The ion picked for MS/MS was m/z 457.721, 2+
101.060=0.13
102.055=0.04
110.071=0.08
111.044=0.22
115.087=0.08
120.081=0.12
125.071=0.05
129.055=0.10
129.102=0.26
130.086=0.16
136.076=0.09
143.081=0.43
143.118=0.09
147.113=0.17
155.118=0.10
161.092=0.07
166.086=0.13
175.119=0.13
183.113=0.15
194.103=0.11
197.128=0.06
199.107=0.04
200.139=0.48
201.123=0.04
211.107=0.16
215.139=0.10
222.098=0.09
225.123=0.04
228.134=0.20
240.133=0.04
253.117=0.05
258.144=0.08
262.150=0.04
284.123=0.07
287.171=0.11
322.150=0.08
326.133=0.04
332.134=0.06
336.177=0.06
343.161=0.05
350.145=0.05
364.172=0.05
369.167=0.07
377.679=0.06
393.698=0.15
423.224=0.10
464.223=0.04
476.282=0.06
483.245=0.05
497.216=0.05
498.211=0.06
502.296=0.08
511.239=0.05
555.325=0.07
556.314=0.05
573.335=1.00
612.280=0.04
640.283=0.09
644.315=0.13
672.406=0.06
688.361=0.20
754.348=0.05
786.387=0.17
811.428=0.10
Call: no peptide assigned

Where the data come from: The sample under study is from Drosophila melanogaster. Protease for the digest: trypsin. Fragmentation by HCD; spectra measured on Q Exactive.